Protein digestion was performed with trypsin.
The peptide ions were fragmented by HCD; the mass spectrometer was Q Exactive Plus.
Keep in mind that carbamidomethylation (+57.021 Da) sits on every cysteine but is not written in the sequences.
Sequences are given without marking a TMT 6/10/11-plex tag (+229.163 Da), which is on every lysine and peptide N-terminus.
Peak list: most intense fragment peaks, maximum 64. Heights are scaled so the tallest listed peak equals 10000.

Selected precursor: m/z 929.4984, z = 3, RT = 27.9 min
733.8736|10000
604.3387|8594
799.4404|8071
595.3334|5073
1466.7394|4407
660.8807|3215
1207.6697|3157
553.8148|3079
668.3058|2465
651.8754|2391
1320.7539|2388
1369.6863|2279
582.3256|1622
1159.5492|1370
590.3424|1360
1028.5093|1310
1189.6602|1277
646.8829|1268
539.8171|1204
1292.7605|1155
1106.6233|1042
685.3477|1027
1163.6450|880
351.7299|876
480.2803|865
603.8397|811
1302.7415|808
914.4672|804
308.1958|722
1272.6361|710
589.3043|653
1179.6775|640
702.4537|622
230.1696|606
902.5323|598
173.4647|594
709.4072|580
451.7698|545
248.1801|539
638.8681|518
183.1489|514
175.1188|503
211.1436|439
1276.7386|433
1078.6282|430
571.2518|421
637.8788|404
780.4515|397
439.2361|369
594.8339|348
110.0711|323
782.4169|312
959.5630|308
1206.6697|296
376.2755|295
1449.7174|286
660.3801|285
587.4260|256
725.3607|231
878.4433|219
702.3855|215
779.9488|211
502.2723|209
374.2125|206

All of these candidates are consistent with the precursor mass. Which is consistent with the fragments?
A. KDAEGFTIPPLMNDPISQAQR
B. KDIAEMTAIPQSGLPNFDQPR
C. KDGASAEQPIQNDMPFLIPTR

KDAEGFTIPPLMNDPISQAQR (A). The b and y ion matches total 28 for A, 4 for B and 4 for C.

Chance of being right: 0.99
Labelled peaks: y1+ 175.1188; IP-CO internal 183.1489; IP internal 211.1436; cleaved tag 230.1696; IPP internal 308.1958; b2++ 351.7299; y3+ 374.2125; PPLM internal 439.2361; b4++ 451.7698; b5++ 480.2803; y4+ 502.2723; b6++ 553.8148; PLMND internal 571.2518; b1+ 587.4260; y5+ 589.3043; b7-H2O++ 595.3334; b7++ 604.3387; b8-H2O++ 651.8754; b8++ 660.8807; PPLMND internal 668.3058; y12++ 685.3477; y6+ 702.3855; b2+ 702.4537; b9++ 709.4072; y13-NH3++ 725.3607; y13++ 733.8736; y7-NH3+ 782.4169; y7+ 799.4404; b4+ 902.5323; y8+ 914.4672; b5+ 959.5630; y9+ 1028.5093; a6+ 1078.6282; b6+ 1106.6233; y10+ 1159.5492; a7+ 1179.6775; b7-H2O+ 1189.6602; b7+ 1207.6697; y11+ 1272.6361; a8+ 1292.7605; b8-H2O+ 1302.7415; b8+ 1320.7539; y12+ 1369.6863; y13-NH3+ 1449.7174; y13+ 1466.7394